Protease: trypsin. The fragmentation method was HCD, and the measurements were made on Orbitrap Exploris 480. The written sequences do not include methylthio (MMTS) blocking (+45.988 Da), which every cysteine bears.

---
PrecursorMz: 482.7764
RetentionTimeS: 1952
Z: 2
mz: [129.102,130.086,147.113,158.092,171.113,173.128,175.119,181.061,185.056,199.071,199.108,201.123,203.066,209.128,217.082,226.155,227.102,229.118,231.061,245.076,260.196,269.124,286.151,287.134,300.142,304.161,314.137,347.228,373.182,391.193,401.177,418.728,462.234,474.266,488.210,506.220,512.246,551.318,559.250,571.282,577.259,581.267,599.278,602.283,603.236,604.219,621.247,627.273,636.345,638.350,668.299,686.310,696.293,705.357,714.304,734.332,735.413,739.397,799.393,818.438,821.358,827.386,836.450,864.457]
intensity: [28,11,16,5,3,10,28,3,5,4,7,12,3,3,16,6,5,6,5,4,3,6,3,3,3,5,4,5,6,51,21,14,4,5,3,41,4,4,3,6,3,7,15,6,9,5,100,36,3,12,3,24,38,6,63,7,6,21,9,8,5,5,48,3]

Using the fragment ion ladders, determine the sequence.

The uncharged mass of the precursor at m/z 482.7764 (2+) is 963.538 Da.

y series (read from the C-terminus; start 19.018, water plus a proton):
y1 147.113: +128.095 = K
y2 260.196: +113.083 = L/I
y3 347.228: +87.032 = S
y5 551.318: +204.090 = perhaps F + G (order unknown)
y6 638.350: +87.032 = S
y7 739.397: +101.047 = T
y8 836.450: +97.053 = P
Last y ion to MH+: 128.10 = K

b series, N-terminal residue first, counted from a proton (1.007):
b2 226.155: +225.148 = perhaps K + P (order unknown)
b(n) 705.357: +479.202 = residues left unassigned
b(n) 818.438: +113.081 = L/I
The whole peptide (MH+ - H2O) lies 128.10 above the last b ion, matching K

Putting the steps together: KPTS[gap 204.090]SLK. This is not a full sequence. Each L may be isoleucine.

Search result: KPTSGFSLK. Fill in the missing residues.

The gap of 204.090 is GF, calculated 204.090.
Whole peptide: calculated 963.539 Da, measured 963.538.

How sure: 99%
Explained peaks: 147.113 (y1 +K), 260.196 (y2 +L), 347.228 (y3 +S), 551.318 (y5 +GF), 638.350 (y6 +S), 739.397 (y7 +T), 836.450 (y8 +P), 418.728 (y8^2), 226.155 (b2 +KP), 705.357 (b7), 818.438 (b8 +L), 129.102 (y1-18), 130.086 (y1-17), 209.128 (b2-17), 199.108 (b4-17^2), 474.266 (precursor-17^2), 577.259 (internal-PTSGFS)